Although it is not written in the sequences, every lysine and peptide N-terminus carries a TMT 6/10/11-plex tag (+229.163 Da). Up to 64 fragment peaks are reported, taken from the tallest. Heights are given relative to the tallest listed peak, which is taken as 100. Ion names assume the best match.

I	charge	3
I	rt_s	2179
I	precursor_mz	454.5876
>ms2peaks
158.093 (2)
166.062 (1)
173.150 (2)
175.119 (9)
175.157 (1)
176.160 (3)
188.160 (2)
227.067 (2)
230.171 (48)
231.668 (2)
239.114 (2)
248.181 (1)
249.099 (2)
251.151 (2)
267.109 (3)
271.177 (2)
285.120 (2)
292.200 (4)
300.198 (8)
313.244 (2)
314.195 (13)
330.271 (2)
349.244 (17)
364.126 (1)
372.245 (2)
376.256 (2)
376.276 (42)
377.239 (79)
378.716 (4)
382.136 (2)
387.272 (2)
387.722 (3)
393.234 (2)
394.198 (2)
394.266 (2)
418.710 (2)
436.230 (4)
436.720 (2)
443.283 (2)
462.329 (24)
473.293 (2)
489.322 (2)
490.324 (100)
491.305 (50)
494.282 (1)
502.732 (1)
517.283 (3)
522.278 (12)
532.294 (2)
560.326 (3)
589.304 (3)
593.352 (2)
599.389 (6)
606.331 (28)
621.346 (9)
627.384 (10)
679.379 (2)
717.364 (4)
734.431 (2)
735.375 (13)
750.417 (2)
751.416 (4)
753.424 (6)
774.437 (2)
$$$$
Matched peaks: 490.32 b2; 377.24 b1; 491.31 y2; 230.17 intact tag; 376.28 y1; 606.33 y3; 462.33 a2; 349.24 a1; 735.38 y4; 314.20 b3++; 627.38 b3; 599.39 a3; 717.36 y4-H2O; 436.23 b5++; 378.72 b4++; 267.11 HE internal; 589.30 y3-NH3; 436.72 y5++; 239.11 HE-CO internal; 249.10 HE-H2O internal; 382.14 HED internal; 473.29 y2-H2O; 251.15 IH internal; 364.13 HED-H2O internal
First choice: FIHEDDK (0.99)
Mods: only the fixed ones
Elemental formula: C56[13C]8H98N12[15N]2O18
Calculated mass: 1360.7393 Da
Intensity explained: 80%
Cleavages seen: 6 of 6
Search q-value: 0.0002
Protein: Histidine triad nucleotide binding protein 1, isoform A (HINT1, Q8STA5)
Position in protein: 55-61
Measured neutral mass: 1360.741 Da
Order not fixed by the main ion series: none

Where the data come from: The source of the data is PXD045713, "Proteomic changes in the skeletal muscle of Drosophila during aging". Origin (species): Drosophila melanogaster. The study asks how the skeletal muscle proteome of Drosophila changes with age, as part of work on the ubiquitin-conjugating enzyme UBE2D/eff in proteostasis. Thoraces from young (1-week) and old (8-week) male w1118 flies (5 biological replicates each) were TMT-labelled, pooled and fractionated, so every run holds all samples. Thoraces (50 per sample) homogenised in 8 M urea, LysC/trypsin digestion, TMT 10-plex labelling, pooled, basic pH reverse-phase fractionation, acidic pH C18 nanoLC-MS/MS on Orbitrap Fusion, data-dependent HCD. Recorded for this sample: run type: fraction series; strain: w1118; material: thorax (skeletal muscle), male; mixed conditions: age 1 week and 8 weeks; fraction: 15. The digestion used trypsin. The mass spectrometer used was Orbitrap Fusion, with HCD as the fragmentation method.